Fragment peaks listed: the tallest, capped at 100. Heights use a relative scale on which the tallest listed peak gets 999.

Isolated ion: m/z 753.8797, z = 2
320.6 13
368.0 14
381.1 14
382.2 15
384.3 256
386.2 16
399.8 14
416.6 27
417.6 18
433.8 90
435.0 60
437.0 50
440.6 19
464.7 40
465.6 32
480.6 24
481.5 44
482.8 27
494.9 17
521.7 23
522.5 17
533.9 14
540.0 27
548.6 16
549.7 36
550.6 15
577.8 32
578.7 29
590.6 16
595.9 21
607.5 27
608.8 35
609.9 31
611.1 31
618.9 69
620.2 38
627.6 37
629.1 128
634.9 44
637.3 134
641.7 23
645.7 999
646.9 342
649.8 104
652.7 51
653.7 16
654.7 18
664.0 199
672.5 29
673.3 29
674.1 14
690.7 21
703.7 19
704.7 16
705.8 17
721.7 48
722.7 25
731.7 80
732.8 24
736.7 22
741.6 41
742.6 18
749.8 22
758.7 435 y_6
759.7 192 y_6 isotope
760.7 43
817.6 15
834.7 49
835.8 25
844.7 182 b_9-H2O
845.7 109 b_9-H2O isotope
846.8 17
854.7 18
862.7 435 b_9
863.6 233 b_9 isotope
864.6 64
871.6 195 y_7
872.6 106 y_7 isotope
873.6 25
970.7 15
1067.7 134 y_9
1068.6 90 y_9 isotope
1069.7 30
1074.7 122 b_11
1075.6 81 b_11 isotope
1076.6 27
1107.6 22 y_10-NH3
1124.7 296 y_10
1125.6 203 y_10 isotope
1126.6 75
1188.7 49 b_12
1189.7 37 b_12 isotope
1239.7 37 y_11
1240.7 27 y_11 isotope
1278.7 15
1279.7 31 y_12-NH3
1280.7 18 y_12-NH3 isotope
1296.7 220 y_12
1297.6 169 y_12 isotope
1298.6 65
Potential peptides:
- PIGDGPVLLPDNHY, 0.99
Mods: none | Formula: C69H103N17O21 | Monoisotopic mass: 1505.7514 Da | Mass error: -4.4 ppm | Bond coverage: 9 of 13 | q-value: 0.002 | Source protein: Green fluorescent protein (GFP, P42212) | Precursor neutral mass: 1505.745 Da | Peptide ends: one end was not made by the enzyme

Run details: The biological material was derived from Homo sapiens. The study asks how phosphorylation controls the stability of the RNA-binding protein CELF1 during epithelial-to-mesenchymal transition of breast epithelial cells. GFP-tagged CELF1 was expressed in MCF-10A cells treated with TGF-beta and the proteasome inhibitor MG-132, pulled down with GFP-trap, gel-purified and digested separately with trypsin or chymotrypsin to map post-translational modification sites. Sample details: strain: MCF-10A; material: cells, GFP-CELF1 immunoprecipitate gel band; genotype: overexpression of GFP-tagged wild-type CELF1; extract: chymotrypsin digest. Cleaved with chymotrypsin. Setup: Orbitrap Fusion Lumos, CID. The fragment scans are low resolution (about ±0.5 m/z).